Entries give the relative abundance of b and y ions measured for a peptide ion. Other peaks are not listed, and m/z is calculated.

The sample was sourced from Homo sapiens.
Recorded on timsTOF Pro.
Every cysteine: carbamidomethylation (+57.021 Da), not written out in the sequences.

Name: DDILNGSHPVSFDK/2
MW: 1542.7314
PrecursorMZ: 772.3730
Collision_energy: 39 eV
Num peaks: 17
231.061 41 b2
262.140 50 y2
344.145 81 b3
409.208 41 y3
457.229 31 b4
496.240 69 y4
595.309 20 y5
628.294 17 b6
692.361 100 y6
715.326 9 b7
829.420 40 y7
852.385 43 b8
916.452 16 y8
973.474 18 y9
1048.506 21 b10
1087.517 53 y10
1200.601 63 y11

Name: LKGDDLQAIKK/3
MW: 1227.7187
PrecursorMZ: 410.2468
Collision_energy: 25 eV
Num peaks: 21
242.186 21 b2
275.208 50 y2
294.197 18 y5 2+
299.208 30 b3
350.739 12 y6 2+
388.292 4 y3
408.253 20 y7 2+
414.235 27 b4
459.329 100 y4
494.277 38 y9 2+
529.262 94 b5
558.325 27 y10 2+
587.388 48 y5
642.346 26 b6
700.472 32 y6
770.404 18 b7
815.499 18 y7
841.441 18 b8
930.525 14 y8
954.525 12 b9
987.547 17 y9

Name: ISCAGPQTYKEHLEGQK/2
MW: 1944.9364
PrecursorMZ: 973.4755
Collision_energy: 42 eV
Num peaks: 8
332.193 95 y3
361.154 100 b3
574.320 61 y5
711.378 52 y6
840.421 95 y7
968.516 48 y8
978.435 50 b9
1131.579 84 y9

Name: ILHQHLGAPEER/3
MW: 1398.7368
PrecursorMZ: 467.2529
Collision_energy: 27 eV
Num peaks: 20
265.632 76 y4 2+
304.162 60 y2
315.180 58 b5 2+
364.234 47 b3
371.722 53 b6 2+
400.232 50 b7 2+
433.204 38 y3
435.751 19 b8 2+
454.733 62 y8 2+
492.293 45 b4
530.257 95 y4
587.292 56 y10 2+
601.294 45 y5
629.352 87 b5
643.834 30 y11 2+
658.315 100 y6
771.400 76 y7
799.457 12 b7
908.458 43 y8
1036.517 8 y9

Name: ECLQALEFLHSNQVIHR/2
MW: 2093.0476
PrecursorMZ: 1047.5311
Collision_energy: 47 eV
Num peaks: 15
290.081 47 b2
312.178 83 y2
403.165 34 b3
425.262 86 y3
524.330 38 y4
531.223 84 b4
602.260 45 b5
715.344 84 b6
766.432 41 y6
844.387 100 b7
853.464 91 y7
990.523 38 y8
991.455 86 b8
1103.607 88 y9
1250.675 40 y10

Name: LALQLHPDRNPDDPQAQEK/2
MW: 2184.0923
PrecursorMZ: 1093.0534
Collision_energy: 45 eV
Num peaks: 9
426.271 47 b4
539.355 76 b5
676.414 77 b6
700.362 100 y6
815.389 69 y7
888.494 16 b8
1158.638 16 b10
1297.613 18 y11
1485.745 32 b13

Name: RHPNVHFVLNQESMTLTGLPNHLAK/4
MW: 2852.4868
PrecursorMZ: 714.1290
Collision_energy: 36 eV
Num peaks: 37
253.135 29 b4 2+
294.167 95 b2
331.234 47 y3
340.198 40 y6 2+
371.199 46 b6 2+
425.251 11 y8 2+
444.733 100 b7 2+
468.293 55 y4
475.775 56 y9 2+
494.267 70 b8 2+
505.263 51 b4
532.317 47 y10 2+
550.809 86 b9 2+
582.336 46 y5
604.331 31 b5
607.831 45 b10 2+
648.361 87 y12 2+
671.860 36 b11 2+
679.389 91 y6
736.381 47 b12 2+
741.390 9 b6
756.398 39 y14 2+
779.897 21 b13 2+
792.473 65 y7
845.418 44 b14 2+
849.494 53 y8
888.459 12 b7
895.941 35 b15 2+
950.542 18 y9
987.527 10 b8
1031.518 24 b18 2+
1063.626 29 y10
1088.060 42 b19 2+
1100.611 19 b9
1164.674 35 y11
1214.654 42 b10
1295.714 9 y12

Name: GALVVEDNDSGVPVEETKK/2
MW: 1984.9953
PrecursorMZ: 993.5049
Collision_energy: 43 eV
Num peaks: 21
242.150 44 b3
341.218 75 b4
376.255 9 y3
440.287 90 b5
505.298 44 y4
569.329 28 b6
634.341 22 y5
684.356 48 b7
733.409 8 y6
798.399 18 b8
830.462 100 y7
913.426 30 b9
986.552 42 y9
1057.480 28 b11
1073.584 9 y10
1156.548 45 b12
1188.611 18 y11
1302.654 38 y12
1417.681 8 y13
1546.723 39 y14
1645.792 35 y15